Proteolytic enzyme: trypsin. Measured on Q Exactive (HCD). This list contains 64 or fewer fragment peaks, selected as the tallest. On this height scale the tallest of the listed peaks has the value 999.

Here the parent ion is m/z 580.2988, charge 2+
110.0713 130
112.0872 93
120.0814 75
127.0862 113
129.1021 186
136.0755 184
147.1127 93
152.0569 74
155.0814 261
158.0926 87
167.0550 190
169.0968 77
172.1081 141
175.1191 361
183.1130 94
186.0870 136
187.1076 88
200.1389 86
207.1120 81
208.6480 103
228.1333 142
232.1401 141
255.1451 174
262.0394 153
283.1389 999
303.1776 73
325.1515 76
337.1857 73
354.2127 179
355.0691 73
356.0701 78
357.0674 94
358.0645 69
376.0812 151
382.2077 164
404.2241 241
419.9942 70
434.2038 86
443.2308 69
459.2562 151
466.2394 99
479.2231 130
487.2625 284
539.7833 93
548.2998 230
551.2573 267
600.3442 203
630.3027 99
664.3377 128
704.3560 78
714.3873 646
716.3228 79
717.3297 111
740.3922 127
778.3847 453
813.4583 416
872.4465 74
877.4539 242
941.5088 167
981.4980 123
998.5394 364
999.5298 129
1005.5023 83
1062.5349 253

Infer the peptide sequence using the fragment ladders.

Precursor m/z = 580.2988, charge = 2+, neutral mass = 1158.583 Da.

y-ion ladder, read starting at the C-terminus, from H2O plus a proton (19.018):
y1 175.1191: +156.1013 = R
y2 232.1401: +57.0210 = G
y3 303.1776: +71.0375 = A
y4 404.2241: +101.0465 = T
y5 551.2573: +147.0332 = M(+15.99)
y6 664.3377: +113.0804 = L/I
y7 778.3847: +114.0470 = N
y8 877.4539: +99.0692 = V
y9 1005.5023: +128.0484 = Q
y10 1062.5349: +57.0326 = G
From the last y ion up to MH+: 97.06 = P

Beginning at a proton (1.007), read the b ions from the N-terminus:
b2 155.0814: +154.0741 = maybe G + P; order not shown
b3 283.1389: +128.0575 = Q
b4 382.2077: +99.0688 = V

We match the spectrum to PGQVNLM(+15.99)TAGR, calculated mass 1158.582 Da. The masses do not tell L from I, so that choice is not read from the ladders.

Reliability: 99%
Ions assigned: imm(R-NH3) at 112.0872 | a2 at 127.0862 | b2 at 155.0814 | y1-NH3 at 158.0926 | y1 at 175.1191 | y2 at 232.1401 | a3 at 255.1451 | b3 at 283.1389 | y3 at 303.1776 | a4 at 354.2127 | b4 at 382.2077 | y4 at 404.2241 | b5-NH3 at 479.2231 | y5-CH4SO at 487.2625 | precursor-CH4SO(2+) at 548.2998 | y5 at 551.2573 | y6-CH4SO at 600.3442 | y6 at 664.3377 | y7-CH4SO at 714.3873 | y7 at 778.3847 | y8-CH4SO at 813.4583 | y8 at 877.4539 | y9-CH4SO at 941.5088 | y10-CH4SO at 998.5394 | y9 at 1005.5023 | y10 at 1062.5349